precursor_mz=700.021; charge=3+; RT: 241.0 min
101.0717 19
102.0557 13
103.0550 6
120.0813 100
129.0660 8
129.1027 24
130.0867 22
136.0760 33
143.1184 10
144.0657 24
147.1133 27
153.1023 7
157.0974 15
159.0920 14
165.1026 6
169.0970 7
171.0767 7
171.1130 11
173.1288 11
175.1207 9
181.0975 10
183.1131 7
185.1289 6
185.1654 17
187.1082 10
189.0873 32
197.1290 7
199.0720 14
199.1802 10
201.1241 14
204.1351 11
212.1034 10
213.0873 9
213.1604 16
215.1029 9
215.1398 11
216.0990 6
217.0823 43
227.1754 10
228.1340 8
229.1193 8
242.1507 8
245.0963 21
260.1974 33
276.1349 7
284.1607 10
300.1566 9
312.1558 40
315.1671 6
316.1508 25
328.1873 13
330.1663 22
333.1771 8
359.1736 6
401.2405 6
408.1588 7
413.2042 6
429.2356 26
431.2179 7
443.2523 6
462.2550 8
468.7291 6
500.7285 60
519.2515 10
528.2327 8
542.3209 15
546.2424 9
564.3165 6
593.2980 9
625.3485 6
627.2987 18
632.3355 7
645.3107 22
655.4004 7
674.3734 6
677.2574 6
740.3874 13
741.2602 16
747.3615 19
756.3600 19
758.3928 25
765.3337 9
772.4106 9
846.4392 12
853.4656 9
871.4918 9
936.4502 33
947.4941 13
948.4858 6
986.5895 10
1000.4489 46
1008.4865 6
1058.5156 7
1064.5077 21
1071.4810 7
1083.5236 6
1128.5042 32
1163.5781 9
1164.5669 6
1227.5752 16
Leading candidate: DTITDVLLVGAPM(+15.99)YMSDLK
P(correct): 99%
Close rivals: nothing close
Chemical formula: C92H152N20O31S2
Calculated monoisotopic mass: 2097.0374 Da
Protein: Integrin alpha-2 (ITGA2, P17301)
Residues: 503-521
Neutral mass: 2097.041 Da
Annotated peaks:
ion	m/z
y1	147.11
y2	260.20
y4	462.26
y5	593.30
y6	756.36
y8	1000.45
y8++	500.73
y9	1071.48
y10	1128.50
y11	1227.58
b2	217.08
b3	330.17
b4	431.22
b5	546.24
b6	645.31
b7	758.39
y1-H2O	129.10
y1-NH3	130.09
y8-CH4SO	936.45
y8-CH4SO++	468.73
y10-CH4SO	1064.51
y11-CH4SO	1163.58
b2-H2O	199.07
b3-H2O	312.16
b4-H2O	413.20
b5-H2O	528.23
b6-H2O	627.30
b7-H2O	740.39
b8-H2O	853.47
a2	189.09
GA-CO internal	101.07
GA internal	129.07
VG internal	157.10
AP internal	169.10
VL-CO internal	185.17
DV-CO internal	187.11
TI-H2O internal	197.13
LL-CO internal	199.18
DL-CO internal	201.12
VL internal	213.16
DV internal	215.10
TI internal	215.14
LL internal	227.18
VGA internal	228.13
DL internal	229.12
PM(+15.99) internal	245.10
TDV internal	316.15
DVL internal	328.19
PM(+15.99)Y internal	408.16
ITDV internal	429.24
PM(+15.99)YMSD internal	741.26
immonium Y	136.08

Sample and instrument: Sample source (organism): Homo sapiens. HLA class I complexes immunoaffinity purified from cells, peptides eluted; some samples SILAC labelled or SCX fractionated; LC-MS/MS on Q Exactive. Sample details: material: cells; extract: HLA class I bound peptides (immunoprecipitation); fraction: SCX fraction 1. MS/MS fragmentation: HCD.